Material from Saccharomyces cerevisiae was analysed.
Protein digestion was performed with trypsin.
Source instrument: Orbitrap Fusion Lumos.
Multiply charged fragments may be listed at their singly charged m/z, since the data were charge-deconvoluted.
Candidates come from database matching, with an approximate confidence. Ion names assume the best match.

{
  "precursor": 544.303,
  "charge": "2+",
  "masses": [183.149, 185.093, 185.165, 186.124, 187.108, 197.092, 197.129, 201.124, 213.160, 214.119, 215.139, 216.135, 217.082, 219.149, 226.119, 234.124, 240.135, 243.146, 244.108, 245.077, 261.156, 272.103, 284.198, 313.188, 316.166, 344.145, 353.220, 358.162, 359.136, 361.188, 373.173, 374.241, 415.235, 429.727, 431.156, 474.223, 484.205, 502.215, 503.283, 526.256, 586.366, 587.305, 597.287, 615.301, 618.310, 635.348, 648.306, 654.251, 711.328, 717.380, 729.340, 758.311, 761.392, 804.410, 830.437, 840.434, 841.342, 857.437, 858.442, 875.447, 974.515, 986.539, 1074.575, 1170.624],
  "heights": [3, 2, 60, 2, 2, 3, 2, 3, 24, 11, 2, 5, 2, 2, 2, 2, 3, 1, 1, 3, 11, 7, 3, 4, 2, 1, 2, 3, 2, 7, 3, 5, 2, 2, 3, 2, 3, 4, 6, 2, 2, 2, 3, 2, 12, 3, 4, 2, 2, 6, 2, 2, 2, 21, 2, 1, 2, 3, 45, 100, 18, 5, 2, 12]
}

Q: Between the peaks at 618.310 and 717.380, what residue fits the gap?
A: The separation is 99.070, consistent with valine (V) at residue mass 99.068.

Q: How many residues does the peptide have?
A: It has 10 residues.

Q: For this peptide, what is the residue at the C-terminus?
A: K, lysine.

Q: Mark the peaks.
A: 261.156 -> y2 | 374.241 -> y3 | 503.283 -> y4 | 618.310 -> y5 | 717.380 -> y6 | 804.410 -> y7 | 875.447 -> y8 | 974.515 -> y9 | 213.160 -> b2 | 284.198 -> b3 | 243.146 -> y2-H2O | 857.437 -> y8-H2O | 353.220 -> b4-H2O | 185.165 -> a2 | 187.108 -> SV internal | 217.082 -> DE-CO internal | 245.077 -> DE internal | 344.145 -> VDE internal | 358.162 -> DEL internal | 373.173 -> ASVD internal

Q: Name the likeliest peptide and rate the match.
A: IVASVDELNK
Chance of being right: 0.99
Other candidates: none found

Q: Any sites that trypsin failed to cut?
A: Zero.

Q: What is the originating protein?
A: AP-3 complex subunit sigma (APS3, P47064), residues 149 to 158.

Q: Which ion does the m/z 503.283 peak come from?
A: The identity of the m/z 503.283 peak is y4: the last 4 residues (ELNK), charge 1+.